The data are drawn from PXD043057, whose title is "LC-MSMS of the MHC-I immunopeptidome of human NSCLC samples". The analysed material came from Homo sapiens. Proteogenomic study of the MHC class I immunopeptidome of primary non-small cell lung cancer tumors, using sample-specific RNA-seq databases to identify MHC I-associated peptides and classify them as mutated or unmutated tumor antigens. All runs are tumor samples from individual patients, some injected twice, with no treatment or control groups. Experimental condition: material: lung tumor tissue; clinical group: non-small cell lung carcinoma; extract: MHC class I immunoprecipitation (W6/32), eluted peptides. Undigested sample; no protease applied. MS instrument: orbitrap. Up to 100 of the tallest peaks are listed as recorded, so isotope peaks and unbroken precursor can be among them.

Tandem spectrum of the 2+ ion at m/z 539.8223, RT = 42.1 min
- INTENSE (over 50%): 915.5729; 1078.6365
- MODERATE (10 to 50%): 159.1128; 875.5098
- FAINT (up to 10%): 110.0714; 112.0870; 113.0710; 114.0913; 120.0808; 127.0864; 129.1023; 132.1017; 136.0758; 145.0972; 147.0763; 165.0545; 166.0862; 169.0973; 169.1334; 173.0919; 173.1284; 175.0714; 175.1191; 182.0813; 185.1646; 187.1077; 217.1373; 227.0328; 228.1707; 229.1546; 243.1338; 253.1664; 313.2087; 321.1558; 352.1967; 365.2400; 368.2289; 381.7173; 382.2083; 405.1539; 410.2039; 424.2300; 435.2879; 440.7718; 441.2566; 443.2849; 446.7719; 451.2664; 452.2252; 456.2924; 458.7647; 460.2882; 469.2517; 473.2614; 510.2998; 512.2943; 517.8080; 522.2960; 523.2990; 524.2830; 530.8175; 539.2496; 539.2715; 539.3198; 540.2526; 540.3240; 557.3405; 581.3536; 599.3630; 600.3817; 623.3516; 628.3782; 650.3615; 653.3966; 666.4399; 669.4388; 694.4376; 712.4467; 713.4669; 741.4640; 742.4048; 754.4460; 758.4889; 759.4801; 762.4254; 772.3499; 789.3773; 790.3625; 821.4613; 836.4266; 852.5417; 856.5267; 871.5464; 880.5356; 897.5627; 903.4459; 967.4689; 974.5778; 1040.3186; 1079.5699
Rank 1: SVLRTALRY (99%)
Elemental formula: C48H83N15O13
Theoretical neutral mass: 1077.6295 Da
Error: +0.5 ppm
Matched intensity: 45%
Bonds covered: 6 of 8
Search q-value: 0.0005
Protein match: Max-binding protein MNT (MNT, Q99583)
Residues: 259-267
Organism: Homo sapiens
Measured neutral mass: 1077.630 Da
Stretches of unproven order: S1-V2, L3-R4
Ion assignments:
- 1078.6365: parent
- 159.1128: a2
- 875.5098: y7-NH3
- 762.4254: y6-NH3
- 623.3516: y5
- 136.0758: imm(Y)
- 741.4640: b7
- 187.1077: b2
- 897.5627: b8
- 713.4669: a7
- 321.1558: y2-NH3
- 628.3782: b6
- 112.0870: imm(R-NH3)
- 182.0813: y1
- 880.5356: b8-NH3
- 456.2924: b4
- 530.8175: parent-H2O^2
- 451.2664: y3
- 600.3817: a6
- 974.5778: y8-NH3
- 557.3405: b5
- 381.7173: y6-NH3^2
- 440.7718: b8-NH3^2
- 446.7719: y7^2
- 169.0973: b2-H2O